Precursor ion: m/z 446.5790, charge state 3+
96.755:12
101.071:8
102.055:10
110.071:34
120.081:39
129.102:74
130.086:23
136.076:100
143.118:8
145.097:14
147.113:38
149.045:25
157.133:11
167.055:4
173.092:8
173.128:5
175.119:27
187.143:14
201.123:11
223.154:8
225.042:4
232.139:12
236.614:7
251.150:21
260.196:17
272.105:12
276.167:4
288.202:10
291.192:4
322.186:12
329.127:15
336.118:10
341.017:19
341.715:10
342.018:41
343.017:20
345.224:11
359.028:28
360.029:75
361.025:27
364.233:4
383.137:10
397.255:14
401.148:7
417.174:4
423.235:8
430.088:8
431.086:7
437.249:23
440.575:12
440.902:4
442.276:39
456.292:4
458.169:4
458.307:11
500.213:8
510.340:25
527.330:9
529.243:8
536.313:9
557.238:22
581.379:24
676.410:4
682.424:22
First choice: C(+39.99)KEVGVTALHIK (0.75)
Measured neutral mass: 1336.715 Da
Peak labels:
129.102	y1-H2O
147.113	y1
110.071	Imm-H
510.340	y4
581.379	y5
130.086	y1-NH3
557.238	b5
682.424	y6
260.196	y2
397.255	y3
322.186	internal-ALH
272.105	b2
440.575	prec-H2O^3+
383.137	b3-H2O
341.715	y6^2+
102.055	Imm-E
423.235	internal-TALH
529.243	a5
500.213	b4
401.148	b3
440.902	prec-NH3^3+
291.192	y5^2+
364.233	internal-LHI

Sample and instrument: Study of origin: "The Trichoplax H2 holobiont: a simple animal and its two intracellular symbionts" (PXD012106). organism=Trichoplax sp. H2. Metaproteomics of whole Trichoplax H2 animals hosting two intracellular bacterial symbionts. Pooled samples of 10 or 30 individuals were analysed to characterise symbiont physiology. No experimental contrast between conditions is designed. Experimental condition: material: whole animals. The protease used was trypsin. Which instrument and fragmentation? Q Exactive and HCD.